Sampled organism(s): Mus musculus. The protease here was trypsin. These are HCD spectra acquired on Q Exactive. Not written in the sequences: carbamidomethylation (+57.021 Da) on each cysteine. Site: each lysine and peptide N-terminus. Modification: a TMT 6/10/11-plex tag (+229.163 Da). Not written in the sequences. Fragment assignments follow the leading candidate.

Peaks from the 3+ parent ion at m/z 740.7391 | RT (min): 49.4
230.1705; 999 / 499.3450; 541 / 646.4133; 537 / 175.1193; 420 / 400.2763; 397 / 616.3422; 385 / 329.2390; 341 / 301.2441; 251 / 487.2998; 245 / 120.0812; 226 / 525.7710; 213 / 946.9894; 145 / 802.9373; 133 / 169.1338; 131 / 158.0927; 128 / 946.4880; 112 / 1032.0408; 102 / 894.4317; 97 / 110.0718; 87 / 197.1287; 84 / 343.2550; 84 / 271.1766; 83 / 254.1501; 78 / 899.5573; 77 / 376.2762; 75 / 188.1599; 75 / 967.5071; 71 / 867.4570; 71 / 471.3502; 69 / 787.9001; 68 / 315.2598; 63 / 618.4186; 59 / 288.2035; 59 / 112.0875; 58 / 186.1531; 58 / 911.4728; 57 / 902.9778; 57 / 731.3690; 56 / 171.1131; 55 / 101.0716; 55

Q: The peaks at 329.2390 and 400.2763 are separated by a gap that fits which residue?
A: The gap is 71.0373, which matches alanine (A), residue mass 71.0371.

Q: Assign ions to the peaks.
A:
101.0716,immonium Q
112.0875,immonium R-NH3
120.0812,immonium F
158.0927,y1-NH3
169.1338,int. PV-CO
171.1131,int. AV
175.1193,y1
197.1287,int. PV
230.1705,cleaved tag
254.1501,int. PVG
271.1766,y2-NH3
288.2035,y2
301.2441,a1
329.2390,b1
400.2763,b2
471.3502,a3
487.2998,y4
499.3450,b3
525.7710,y8^2+
616.3422,y5
618.4186,a4
646.4133,b4
731.3690,y6
787.9001,y14^2+
802.9373,b13^2+
867.4570,b14^2+
894.4317,y7
899.5573,b7
902.9778,b15^2+
946.4880,y17^2+
946.9894,y17^2+ M+1

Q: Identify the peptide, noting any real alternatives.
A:
#1 VAVFPVGVGDRYDEAQLR (99%)